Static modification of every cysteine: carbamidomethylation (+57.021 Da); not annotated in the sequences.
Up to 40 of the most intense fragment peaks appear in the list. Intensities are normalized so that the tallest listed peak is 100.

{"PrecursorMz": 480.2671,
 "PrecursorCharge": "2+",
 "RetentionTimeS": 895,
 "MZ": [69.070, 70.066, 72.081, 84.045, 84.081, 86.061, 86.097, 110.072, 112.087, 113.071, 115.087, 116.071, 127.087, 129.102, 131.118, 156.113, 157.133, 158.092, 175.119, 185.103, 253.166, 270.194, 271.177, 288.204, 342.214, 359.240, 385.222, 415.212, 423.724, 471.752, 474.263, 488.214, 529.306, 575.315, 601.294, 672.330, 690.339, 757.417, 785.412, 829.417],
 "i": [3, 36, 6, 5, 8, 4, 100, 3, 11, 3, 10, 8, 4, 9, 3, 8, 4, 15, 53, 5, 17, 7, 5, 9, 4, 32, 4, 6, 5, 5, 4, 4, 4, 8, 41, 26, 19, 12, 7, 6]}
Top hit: IRDTDALR (0.99)
Elemental formula: C39H70N14O14 | Calculated mass: 958.5196 Da | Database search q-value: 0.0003 | Residues whose order the peaks leave open: none
Marked peaks: 86.097: Imm-L/I, 112.087: Imm-R-NH3, 158.092: y1-NH3, 175.119: y1, 253.166: b2-NH3, 270.194: b2, 271.177: y2-NH3, 288.204: y2, 342.214: y3-NH3, 359.240: y3, 385.222: b3, 415.212: y7-NH3^2+, 423.724: y7^2+, 471.752: p-NH3^2+, 474.263: y4, 575.315: y5, 601.294: b5, 672.330: b6, 690.339: y6, 757.417: a7, 785.412: b7, 829.417: y7-NH3

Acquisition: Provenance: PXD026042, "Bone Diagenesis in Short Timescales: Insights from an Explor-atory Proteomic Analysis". Sampled organism(s): Rattus rattus. Conditions of this sample: material: limb bone; extract: acid-insoluble guanidine hydrochloride extract. Digestion of the proteins employed trypsin. The instrument in this experiment was Q Exactive HF.